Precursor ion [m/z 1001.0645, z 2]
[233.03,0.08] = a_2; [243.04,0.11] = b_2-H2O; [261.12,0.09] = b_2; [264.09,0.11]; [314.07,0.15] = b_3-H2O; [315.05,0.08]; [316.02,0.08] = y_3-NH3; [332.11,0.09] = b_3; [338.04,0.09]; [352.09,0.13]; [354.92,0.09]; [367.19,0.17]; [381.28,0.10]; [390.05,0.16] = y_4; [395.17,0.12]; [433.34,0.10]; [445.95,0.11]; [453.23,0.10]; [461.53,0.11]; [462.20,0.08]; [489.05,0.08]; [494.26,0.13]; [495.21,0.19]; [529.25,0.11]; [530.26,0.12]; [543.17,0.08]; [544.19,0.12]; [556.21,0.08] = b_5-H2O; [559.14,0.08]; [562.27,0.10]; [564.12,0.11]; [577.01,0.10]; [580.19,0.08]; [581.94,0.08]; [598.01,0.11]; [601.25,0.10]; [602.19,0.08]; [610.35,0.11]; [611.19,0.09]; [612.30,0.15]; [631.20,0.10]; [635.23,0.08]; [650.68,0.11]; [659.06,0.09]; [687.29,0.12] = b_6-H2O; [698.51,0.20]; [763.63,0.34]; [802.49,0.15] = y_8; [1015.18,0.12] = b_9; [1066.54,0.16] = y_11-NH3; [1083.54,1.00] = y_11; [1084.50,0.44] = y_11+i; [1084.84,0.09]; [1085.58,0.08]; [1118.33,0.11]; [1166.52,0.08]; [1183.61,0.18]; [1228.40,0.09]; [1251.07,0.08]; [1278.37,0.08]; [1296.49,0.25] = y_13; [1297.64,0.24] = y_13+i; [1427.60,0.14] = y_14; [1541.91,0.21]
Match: FLAELMNVPIAIVSLGASR
How sure: 0.99
Calculated mass: 2000.1129 Da | Precursor mass error: +0.8 ppm | Explained intensity: 39%

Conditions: The sample was prepared from Trichodesmium erythraeum IMS101. Sample conditions: strain: IMS101. Digestion was done with trypsin. Instrument for these spectra: Orbitrap Fusion. Low-resolution MS/MS; allow 0.5 m/z on fragment masses.